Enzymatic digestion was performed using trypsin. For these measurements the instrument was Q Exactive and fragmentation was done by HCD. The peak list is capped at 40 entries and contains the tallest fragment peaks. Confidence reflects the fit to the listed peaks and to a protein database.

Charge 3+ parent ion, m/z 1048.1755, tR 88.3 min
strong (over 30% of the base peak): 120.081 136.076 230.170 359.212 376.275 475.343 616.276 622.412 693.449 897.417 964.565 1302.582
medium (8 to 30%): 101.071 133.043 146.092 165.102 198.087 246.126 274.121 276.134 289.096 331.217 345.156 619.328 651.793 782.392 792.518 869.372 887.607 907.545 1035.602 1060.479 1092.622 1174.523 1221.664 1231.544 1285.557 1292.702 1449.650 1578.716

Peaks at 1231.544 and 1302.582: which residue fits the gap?
The two peaks differ by 71.038; this matches alanine (A), residue mass 71.037.

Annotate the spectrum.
{"376.28": "y1 +K(+229.16)", "475.34": "y2 +V", "622.41": "y3 +F", "693.45": "y4 +A", "792.52": "y5 +V", "907.55": "y6 +D", "964.57": "y7 +G", "1035.60": "y8 +A", "1092.62": "y9 +G", "1221.66": "y10 +E", "1292.70": "y11 +A", "359.21": "b1 +(+229.16)-E", "619.33": "b3 +PY", "782.39": "b4 +Y", "897.42": "b5 +D", "1060.48": "b6 +Y", "1174.52": "b7 +N", "1231.54": "b8 +G", "1302.58": "b9 +A", "1449.65": "b10 +F", "1285.56": "b9-NH3", "331.22": "a1", "246.13": "int C(+57.02)L-CO", "274.12": "int C(+57.02)L", "276.13": "int FQ", "289.10": "int QC(+57.02)", "345.16": "int C(+57.02)LA", "101.07": "immonium Q", "120.08": "immonium F", "133.04": "immonium C(cam)", "136.08": "immonium Y", "230.17": "cleaved tag"}

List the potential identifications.
(+229.16)-EPYYDYNGAFQC(+57.02)LAEGAGDVAFVK(+229.16)
ID confidence: almost certain

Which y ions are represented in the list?
y1, y2, y3, y4, y5, y6, y7, y8, y9, y10 and y11.